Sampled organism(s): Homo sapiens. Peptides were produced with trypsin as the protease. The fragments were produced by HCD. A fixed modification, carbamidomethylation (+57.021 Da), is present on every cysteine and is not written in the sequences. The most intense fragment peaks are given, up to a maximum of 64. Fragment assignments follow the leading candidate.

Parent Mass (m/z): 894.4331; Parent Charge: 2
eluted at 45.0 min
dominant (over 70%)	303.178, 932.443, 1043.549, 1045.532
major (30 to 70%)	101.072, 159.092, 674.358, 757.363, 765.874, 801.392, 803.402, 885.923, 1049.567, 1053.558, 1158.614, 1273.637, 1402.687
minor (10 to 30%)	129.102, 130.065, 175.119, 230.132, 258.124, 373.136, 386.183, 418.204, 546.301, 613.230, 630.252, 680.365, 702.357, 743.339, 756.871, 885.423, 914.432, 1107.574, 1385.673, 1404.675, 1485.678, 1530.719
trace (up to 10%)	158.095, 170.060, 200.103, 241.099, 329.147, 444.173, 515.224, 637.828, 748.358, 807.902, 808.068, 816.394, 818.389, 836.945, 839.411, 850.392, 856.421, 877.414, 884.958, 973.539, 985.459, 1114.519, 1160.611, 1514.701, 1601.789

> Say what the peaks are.
y9	1045.532
y3	303.178
y8	932.443
y13-NH3^2	757.363
precursor-NH3^2	885.923
y13^2	765.874
y10	1158.614
y11	1273.637
y7	803.402
y14^2	801.392
y12	1402.687
y6	674.358
Q immonium	101.072
W immonium	159.092
y4	418.204
y1	175.119
b3	386.183
b5	630.252
y13-H2O^2	756.871
a2	230.132
b2	258.124
b12	1485.678
y5	546.301
precursor-H2O^2	885.423
b5-NH3	613.230
b6	743.339
y8-H2O	914.432
internal QED	373.136
y14	1601.789
b4	515.224
internal AQED	444.173
y1-NH3	158.095
internal AQ	200.103
b8	985.459
b7	856.421
internal AQE	329.147

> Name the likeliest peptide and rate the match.
1. WAQEDLLEEQKDGAR	almost certain, 99%